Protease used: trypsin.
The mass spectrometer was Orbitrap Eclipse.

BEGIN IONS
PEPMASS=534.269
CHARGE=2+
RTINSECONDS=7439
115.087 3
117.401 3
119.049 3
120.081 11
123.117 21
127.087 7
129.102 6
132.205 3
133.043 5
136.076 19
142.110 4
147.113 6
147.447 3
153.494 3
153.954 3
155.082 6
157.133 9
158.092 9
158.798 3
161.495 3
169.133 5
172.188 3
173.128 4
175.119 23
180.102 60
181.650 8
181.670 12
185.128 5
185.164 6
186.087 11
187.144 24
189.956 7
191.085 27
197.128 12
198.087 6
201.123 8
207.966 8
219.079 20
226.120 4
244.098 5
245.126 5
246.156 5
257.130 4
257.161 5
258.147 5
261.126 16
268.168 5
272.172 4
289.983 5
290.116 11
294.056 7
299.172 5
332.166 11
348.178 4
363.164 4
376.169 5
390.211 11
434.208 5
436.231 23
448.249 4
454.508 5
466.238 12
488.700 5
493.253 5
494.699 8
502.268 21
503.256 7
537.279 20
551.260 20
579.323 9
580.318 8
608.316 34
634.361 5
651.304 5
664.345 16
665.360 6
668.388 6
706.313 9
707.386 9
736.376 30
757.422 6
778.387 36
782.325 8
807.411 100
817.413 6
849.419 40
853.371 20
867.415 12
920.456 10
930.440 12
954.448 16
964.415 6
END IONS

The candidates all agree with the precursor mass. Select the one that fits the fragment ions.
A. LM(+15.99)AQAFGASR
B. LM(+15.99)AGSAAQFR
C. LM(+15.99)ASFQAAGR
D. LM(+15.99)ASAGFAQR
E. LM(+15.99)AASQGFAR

The answer is A, LM(+15.99)AQAFGASR. Compare the matched b and y ions: 9 for A, 6 for B, 7 for C, 6 for D and 7 for E.

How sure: 0.99
Matched peaks:
175.119,y1
390.211,y4
537.279,y5
608.316,y6
736.376,y7
807.411,y8
954.448,y9
261.126,b2
332.166,b3
158.092,y1-NH3
245.126,y2-NH3
197.128,b2-CH4SO
268.168,b3-CH4SO
502.268,precursor-CH4SO 2+
120.081,imm. F